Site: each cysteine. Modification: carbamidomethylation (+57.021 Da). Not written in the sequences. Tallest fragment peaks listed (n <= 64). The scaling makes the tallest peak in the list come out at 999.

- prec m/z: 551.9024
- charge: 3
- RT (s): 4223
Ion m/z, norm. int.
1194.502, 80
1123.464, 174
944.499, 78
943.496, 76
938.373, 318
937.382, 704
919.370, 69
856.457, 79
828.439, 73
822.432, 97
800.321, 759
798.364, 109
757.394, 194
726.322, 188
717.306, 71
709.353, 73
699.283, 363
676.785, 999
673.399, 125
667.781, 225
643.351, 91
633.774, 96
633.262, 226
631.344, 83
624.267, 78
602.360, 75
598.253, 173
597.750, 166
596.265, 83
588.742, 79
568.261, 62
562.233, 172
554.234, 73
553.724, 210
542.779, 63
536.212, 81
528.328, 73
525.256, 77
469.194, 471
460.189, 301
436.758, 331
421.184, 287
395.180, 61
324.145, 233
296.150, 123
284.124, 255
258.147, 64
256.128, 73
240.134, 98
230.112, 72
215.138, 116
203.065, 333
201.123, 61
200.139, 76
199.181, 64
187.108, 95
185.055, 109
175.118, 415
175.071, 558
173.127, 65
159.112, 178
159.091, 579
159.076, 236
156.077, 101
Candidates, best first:
  DSVSAAWHTYDMDR 99%
Modifications: none
Molecular formula: C70H100N20O25S
Calculated mass: 1652.6889 Da
Mass error: -2.1 ppm
Matched intensity: 74%
Backbone bonds with an ion: 11 of 13
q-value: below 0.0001
Observed mass: 1652.685 Da
Residues the ladder does not order: D1-S2, M12-D13
Fragment annotation: 175.118 -> y1, 421.184 -> y3, 536.212 -> y4, 699.283 -> y5, 800.321 -> y6, 937.382 -> y7, 469.194 -> y7++, 1123.464 -> y8, 562.233 -> y8++, 1194.502 -> y9, 597.750 -> y9++, 633.262 -> y10++, 676.785 -> y11++, 726.322 -> y12++, 203.065 -> b2, 919.370 -> y7-H2O, 460.189 -> y7-H2O++, 553.724 -> y8-NH3++, 588.742 -> y9-H2O++, 624.267 -> y10-H2O++, 667.781 -> y11-H2O++, 185.055 -> b2-H2O, 284.124 -> b3-H2O, 175.071 -> a2, 159.076 -> internal SA, 159.112 -> internal SV-CO, 187.108 -> internal SV, 230.112 -> internal SAA, 296.150 -> internal WH-CO, 324.145 -> internal WH, 395.180 -> internal AWH, 159.091 -> imm W, 598.253 -> y9++ M+1

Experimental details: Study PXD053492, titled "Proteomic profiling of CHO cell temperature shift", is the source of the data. The sample under study is from Cricetulus griseus. Sample conditions: strain: CHO-K1 (monoclonal antibody producing); material: cells; medium: SFM-II; treatment: temperature shift to 31 °C. The protein sample was treated with trypsin for digestion. Instrument used: Orbitrap Eclipse. Fragmentation used: HCD.